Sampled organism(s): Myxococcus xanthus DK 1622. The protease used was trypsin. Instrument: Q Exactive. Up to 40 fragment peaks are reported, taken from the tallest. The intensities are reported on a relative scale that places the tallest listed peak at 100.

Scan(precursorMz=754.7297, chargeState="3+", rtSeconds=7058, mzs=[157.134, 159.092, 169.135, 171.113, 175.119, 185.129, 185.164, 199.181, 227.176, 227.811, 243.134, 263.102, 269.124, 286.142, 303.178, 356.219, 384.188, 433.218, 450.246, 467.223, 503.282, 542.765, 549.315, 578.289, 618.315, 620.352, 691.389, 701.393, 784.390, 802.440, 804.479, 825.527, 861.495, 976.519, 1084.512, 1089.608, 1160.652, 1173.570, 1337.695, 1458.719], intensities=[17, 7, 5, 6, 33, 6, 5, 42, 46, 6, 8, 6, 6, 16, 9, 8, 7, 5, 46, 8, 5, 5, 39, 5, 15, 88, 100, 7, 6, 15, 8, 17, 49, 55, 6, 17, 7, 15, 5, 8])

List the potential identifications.
* ILEFDPTNATALDGLAAVFQR (confident, 99%)

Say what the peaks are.
157.134 (internal-AL-28); 171.113 (internal-GL); 175.119 (y1); 185.129 (internal-AL); 199.181 (a2); 227.176 (b2); 243.134 (internal-LE); 263.102 (internal-FD); 286.142 (internal-LDG); 303.178 (y2); 356.219 (b3); 384.188 (internal-PTNA); 433.218 (y3-17); 450.246 (y3); 503.282 (b4); 549.315 (y4); 618.315 (b5); 620.352 (y5); 691.389 (y6); 804.479 (y7); 861.495 (y8); 976.519 (y9); 1089.608 (y10); 1160.652 (y11); 1173.570 (b11); 1458.719 (b14)

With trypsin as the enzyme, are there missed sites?
It has none.

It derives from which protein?
Adventurous gliding motility protein AgmK (agmK, Q1D2V1), residues 2625 to 2645.

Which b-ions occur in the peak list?
b2, b3, b4, b5, b11 and b14.

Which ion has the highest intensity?
What appears at m/z 691.389 is y6, namely the last 6 residues (AAVFQR), charge 1+.